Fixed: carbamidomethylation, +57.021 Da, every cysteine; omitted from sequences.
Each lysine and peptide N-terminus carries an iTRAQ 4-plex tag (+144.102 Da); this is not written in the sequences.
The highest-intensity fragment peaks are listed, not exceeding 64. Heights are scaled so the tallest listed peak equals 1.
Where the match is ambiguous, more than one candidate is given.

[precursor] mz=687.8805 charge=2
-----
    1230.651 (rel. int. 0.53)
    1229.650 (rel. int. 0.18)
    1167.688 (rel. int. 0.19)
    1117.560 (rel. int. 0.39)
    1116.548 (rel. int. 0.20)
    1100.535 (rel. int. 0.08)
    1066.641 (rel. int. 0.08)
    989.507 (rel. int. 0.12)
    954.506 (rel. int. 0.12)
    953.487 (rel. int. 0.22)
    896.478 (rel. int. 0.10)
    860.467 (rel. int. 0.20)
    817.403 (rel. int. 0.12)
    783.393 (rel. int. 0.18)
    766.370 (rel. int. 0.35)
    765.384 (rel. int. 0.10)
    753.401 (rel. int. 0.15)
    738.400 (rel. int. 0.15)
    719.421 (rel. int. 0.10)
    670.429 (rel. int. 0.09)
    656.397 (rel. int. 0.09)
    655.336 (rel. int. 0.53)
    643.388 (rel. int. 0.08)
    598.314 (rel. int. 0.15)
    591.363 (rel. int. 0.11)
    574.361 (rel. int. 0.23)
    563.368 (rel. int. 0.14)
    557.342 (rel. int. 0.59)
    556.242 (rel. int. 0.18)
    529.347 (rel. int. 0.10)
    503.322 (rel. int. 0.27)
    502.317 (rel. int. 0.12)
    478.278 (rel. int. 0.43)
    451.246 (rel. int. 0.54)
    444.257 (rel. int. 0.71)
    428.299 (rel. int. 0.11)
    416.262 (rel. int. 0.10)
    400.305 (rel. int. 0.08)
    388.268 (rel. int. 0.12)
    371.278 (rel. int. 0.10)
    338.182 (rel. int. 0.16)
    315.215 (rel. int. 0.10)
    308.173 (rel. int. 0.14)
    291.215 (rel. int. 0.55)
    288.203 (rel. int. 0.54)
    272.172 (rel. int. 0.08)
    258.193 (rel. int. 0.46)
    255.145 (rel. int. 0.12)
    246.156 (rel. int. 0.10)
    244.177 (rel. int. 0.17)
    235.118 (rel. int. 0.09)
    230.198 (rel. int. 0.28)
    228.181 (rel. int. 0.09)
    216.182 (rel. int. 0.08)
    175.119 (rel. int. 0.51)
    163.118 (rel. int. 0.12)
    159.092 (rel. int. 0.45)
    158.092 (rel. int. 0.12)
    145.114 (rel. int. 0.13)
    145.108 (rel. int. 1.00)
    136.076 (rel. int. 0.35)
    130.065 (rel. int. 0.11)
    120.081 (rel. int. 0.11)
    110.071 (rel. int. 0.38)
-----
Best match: LQESLMSVAPR (probable)
PTMs: only the fixed ones; Chemical formula: C56[13C]3H103N16[15N]O18S; Monoisotopic mass: 1373.7459 Da; Backbone bonds with an ion: 5 of 10; Protein: 4-aminobutyrate aminotransferase, mitochondrial (Abat, P61922); Protein positions: 143-153; Species: Mus musculus; Residues whose order the peaks leave open: S4-A9
Annotation:
* 145.108 = intact tag
* 158.092 = y1-NH3
* 175.119 = y1
* 230.198 = a1
* 255.145 = y2-NH3
* 258.193 = b1
* 272.172 = y2
* 860.467 = y8
* 989.507 = y9
* 1100.535 = y10-NH3
* 1117.560 = y10
Likely co-fragmented peptide: LYGIQGFCK [z=2] - y1 291.215, y2 451.246, b3 478.278, b4 591.363, y3 598.314, y4 655.336, b5 719.421, y5 783.393, y6 896.478

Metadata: Origin (species): Mus musculus. Conditions of this sample: material: sperm; itraq mix: Cmtm4 knockout and wild type. Peptides were produced with trypsin as the protease. The measurements were made on Q Exactive.